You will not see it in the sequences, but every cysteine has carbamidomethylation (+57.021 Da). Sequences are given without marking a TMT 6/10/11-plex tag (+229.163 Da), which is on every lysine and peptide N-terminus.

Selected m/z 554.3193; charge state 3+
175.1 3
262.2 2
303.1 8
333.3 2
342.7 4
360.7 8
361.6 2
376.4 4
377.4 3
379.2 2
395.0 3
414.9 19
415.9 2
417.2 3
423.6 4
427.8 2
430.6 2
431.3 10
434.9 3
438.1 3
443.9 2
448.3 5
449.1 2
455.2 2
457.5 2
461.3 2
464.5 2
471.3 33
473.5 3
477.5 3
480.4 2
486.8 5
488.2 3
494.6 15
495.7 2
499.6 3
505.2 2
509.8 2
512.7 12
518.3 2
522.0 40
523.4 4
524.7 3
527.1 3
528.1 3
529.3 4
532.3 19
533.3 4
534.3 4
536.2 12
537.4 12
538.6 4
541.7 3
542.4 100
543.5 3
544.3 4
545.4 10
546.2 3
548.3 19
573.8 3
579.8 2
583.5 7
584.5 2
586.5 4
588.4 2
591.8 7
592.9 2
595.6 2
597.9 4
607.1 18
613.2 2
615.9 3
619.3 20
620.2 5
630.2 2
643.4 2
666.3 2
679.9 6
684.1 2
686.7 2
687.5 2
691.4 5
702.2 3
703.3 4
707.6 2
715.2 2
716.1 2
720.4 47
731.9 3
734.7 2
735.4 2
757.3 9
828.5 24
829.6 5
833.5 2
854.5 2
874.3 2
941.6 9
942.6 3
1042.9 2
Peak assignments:
175.1,y1 +R
303.1,y2 +Q
431.3,y3 +Q
532.3,y4 +T
619.3,y5 +S
720.4,y6 +T
360.7,y6++
417.2,y7++ +I
529.3,b3 +LSV
757.3,b5 +LD
828.5,b6 +A
414.9,b6++
941.6,b7 +I
471.3,b7++
522.0,b8++ +T
548.3,precursor-H2O+++
533.3,y4 isotope
620.2,y5 isotope
829.6,b6 isotope
942.6,b7 isotope
Ranked matches:
* LSVLDAITSTQQR: 0.99
Chemical formula: C68[13C]4H126N19[15N]O24
Calculated monoisotopic mass: 1659.9358 Da
Precursor error: +0.1 ppm
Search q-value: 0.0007
Protein match: Eukaryotic peptide chain release factor subunit 1 (PAPYR_376, A0ABQ8UVJ1)
Taxon: Paratrimastix pyriformis
Measured neutral mass: 1659.936 Da

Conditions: Species: Paratrimastix pyriformis. Cleavage enzyme: trypsin. Run on Orbitrap Fusion, fragmented with CID. Low-resolution MS/MS; allow 0.5 m/z on fragment masses.